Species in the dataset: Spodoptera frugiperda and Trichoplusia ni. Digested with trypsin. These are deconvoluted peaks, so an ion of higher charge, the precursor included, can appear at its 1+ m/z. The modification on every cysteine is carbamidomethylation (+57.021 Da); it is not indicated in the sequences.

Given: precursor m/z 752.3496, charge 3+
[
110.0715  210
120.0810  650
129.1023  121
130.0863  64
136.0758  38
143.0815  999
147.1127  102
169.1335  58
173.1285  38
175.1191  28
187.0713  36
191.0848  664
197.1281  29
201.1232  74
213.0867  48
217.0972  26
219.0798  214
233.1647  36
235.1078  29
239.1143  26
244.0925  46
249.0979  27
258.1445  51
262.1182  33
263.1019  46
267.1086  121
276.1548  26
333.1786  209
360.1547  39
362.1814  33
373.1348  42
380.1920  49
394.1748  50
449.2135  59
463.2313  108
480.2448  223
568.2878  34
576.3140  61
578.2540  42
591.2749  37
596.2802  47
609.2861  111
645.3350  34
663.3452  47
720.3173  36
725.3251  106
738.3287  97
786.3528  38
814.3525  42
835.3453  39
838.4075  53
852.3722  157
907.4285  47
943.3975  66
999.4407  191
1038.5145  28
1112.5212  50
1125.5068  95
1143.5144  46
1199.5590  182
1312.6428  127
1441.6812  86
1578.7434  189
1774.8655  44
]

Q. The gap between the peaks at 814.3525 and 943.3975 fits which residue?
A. The peaks are 129.0450 apart, matching glutamate (E) with residue mass 129.0426.

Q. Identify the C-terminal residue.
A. That is lysine (K).

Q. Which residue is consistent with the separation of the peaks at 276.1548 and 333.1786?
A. The distance between the peaks is 57.0238, which fits the residue mass of glycine (G), 57.0215.

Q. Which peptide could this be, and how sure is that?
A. SMFDPVHEISLFNEEFGEK
Match probability: 99%

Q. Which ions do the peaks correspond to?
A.
immonium H 110.0715
immonium F 120.0810
y1-H2O 129.1023
y1-NH3 130.0863
y1 147.1127
PV-CO internal 169.1335
IS-CO internal 173.1285
GE internal 187.0713
a2 191.0848
PV internal 197.1281
IS internal 201.1232
DP internal 213.0867
b2 219.0798
FD-CO internal 235.1078
HE-CO internal 239.1143
NE internal 244.0925
HE-H2O internal 249.0979
y2-H2O 258.1445
FN internal 262.1182
FD internal 263.1019
HE internal 267.1086
y2 276.1548
y3 333.1786
FDP internal 360.1547
HEI-H2O internal 362.1814
NEE internal 373.1348
HEI internal 380.1920
DPVH internal 449.2135
PVHE internal 463.2313
y4 480.2448
PVHEI internal 576.3140
y5-H2O 591.2749
y5 609.2861
PVHEIS internal 663.3452
y6-H2O 720.3173
y6 738.3287
b7 814.3525
y7-NH3 835.3453
y7 852.3722
b8 943.3975
y8 999.4407
y9 1112.5212
b10-H2O 1125.5068
b10 1143.5144
y10 1199.5590
y11 1312.6428
y12 1441.6812
y13 1578.7434
y15 1774.8655